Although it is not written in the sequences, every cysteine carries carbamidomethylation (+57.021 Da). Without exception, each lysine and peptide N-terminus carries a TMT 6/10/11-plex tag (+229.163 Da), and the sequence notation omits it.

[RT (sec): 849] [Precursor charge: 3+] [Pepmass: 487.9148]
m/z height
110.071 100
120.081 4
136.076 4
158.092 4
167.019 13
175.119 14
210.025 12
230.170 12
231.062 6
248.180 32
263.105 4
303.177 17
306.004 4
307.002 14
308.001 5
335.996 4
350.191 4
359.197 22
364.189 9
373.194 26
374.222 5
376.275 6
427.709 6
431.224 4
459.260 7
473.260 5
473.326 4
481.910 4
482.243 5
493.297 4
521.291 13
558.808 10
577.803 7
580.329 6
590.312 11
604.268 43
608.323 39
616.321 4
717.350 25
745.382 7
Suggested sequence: SGFSHIDEQGR (high)
Mods: only the fixed ones | Formula: C59[13C]4H97N18[15N]O21 | Monoisotopic mass: 1460.7211 Da | Precursor error: +1.0 ppm | Explained intensity: 64% | Bonds covered: 6 of 10 | Protein match: Cyclic pyranopterin monophosphate synthase (moaC, A0A6P1ZH41)
Ion assignments:
110.071 H immonium
120.081 F immonium
158.092 y1-NH3
175.119 y1
230.170 intact tag
364.189 b5-H2O^2
373.194 b5^2
374.222 b2
427.709 y7^2
481.910 precursor-H2O^3
482.243 precursor-NH3^3
493.297 a3
521.291 b3
580.329 a4
590.312 b4-H2O
604.268 y5
608.323 b4
717.350 y6
745.382 b5

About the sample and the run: Organism(s): Oceanidesulfovibrio marinus. Cells lysed by sonication in 8 M urea; reduced, alkylated, trypsin digested; TMT labelled, pooled; high-pH reverse-phase fractionation; nanoLC-MS/MS on Q Exactive Plus, NSI positive mode, data-dependent acquisition. Sample details: run type: fraction series; strain: CS1; material: cells. The digest was prepared with trypsin. MS2 spectra: HCD, acquired on Q Exactive Plus.